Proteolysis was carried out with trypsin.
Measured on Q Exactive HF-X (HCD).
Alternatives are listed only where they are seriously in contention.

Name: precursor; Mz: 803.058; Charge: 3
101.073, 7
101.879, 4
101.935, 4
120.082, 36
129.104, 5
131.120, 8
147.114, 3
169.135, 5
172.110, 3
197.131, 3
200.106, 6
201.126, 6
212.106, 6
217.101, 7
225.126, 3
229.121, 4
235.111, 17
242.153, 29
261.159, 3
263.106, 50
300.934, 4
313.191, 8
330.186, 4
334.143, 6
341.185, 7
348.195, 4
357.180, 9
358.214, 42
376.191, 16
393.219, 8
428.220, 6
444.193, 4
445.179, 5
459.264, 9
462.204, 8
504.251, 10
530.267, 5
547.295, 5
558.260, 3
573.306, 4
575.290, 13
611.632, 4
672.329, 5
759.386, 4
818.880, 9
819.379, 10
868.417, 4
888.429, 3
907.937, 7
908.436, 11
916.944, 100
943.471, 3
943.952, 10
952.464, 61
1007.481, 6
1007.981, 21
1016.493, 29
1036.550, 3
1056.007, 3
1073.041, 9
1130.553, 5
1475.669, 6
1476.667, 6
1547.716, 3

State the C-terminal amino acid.
Residue: lysine (K).

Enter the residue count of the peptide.
20 amino acid residues.

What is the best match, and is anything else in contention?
{"FDIQAPVSEFNRDEWNTPNK": "firm, 99%"}

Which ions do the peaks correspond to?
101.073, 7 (immonium Q)
101.879, 4 (unknown)
101.935, 4 (unknown)
120.082, 36 (immonium F)
129.104, 5 (y1-H2O)
131.120, 8 (unknown)
147.114, 3 (y1)
169.135, 5 (PV-CO internal)
172.110, 3 (QA-CO internal)
197.131, 3 (PV internal)
200.106, 6 (QA internal)
201.126, 6 (DI-CO internal)
212.106, 6 (PN internal)
217.101, 7 (unknown)
225.126, 3 (unknown)
229.121, 4 (DI internal)
235.111, 17 (a2)
242.153, 29 (IQ internal)
261.159, 3 (y2)
263.106, 50 (b2)
300.934, 4 (unknown)
313.191, 8 (IQA internal)
330.186, 4 (unknown)
334.143, 6 (unknown)
341.185, 7 (y3-NH3)
348.195, 4 (a3)
357.180, 9 (DIQ internal)
358.214, 42 (y3)
376.191, 16 (b3)
393.219, 8 (unknown)
428.220, 6 (DIQA internal)
444.193, 4 (unknown)
445.179, 5 (unknown)
459.264, 9 (y4)
462.204, 8 (unknown)
504.251, 10 (b4)
530.267, 5 (unknown)
547.295, 5 (a5)
558.260, 3 (b5-NH3)
573.306, 4 (y5)
575.290, 13 (b5)
611.632, 4 (unknown)
672.329, 5 (unknown)
759.386, 4 (y6)
818.880, 9 (y13²⁺)
819.379, 10 (y13²⁺ M+1)
868.417, 4 (y14²⁺)
888.429, 3 (y7)
907.937, 7 (y15-H2O²⁺)
908.436, 11 (y15-NH3²⁺)
916.944, 100 (y15²⁺)
943.471, 3 (unknown)
943.952, 10 (y16-NH3²⁺)
952.464, 61 (y16²⁺)
1007.481, 6 (y17-H2O²⁺)
1007.981, 21 (y17-NH3²⁺)
1016.493, 29 (y17²⁺)
1036.550, 3 (unknown)
1056.007, 3 (unknown)
1073.041, 9 (y18²⁺)
1130.553, 5 (y19²⁺)
1475.669, 6 (unknown)
1476.667, 6 (unknown)
1547.716, 3 (unknown)

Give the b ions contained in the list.
b2, b3, b4 and b5.